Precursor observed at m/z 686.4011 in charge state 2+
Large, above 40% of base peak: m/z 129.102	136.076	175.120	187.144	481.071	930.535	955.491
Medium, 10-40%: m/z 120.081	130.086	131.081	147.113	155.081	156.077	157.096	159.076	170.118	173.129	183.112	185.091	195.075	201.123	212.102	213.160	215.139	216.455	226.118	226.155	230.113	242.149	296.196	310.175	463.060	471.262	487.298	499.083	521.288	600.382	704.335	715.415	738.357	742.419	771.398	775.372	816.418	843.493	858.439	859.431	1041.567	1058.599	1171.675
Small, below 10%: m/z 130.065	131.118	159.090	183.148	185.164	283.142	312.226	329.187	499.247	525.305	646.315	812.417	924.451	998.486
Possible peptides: {"VTIQSKDIQLAR": "99%"}
PTMs: none
Chemical formula: C59H106N18O19
Calculated monoisotopic mass: 1370.7882 Da
Precursor error: -0.4 ppm
Explained intensity: 25%
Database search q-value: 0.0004
Fragment assignments: a2 = 173.129, y1 = 175.120, b2-H2O = 183.112, b2 = 201.123, b3-H2O = 296.196, y4 = 487.298, y9-NH3 2+ = 521.288, y5 = 600.382, y6 = 715.415, y7 = 843.493, y8 = 930.535, y9-NH3 = 1041.567, y9 = 1058.599, y10 = 1171.675

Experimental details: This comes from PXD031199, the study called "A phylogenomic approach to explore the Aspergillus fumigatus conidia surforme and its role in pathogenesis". The sample: material: conidial surface peptides (trypsin shaving); medium: potato dextrose agar. The proteins had been digested by trypsin. What were the spectra measured on? Q Exactive HF.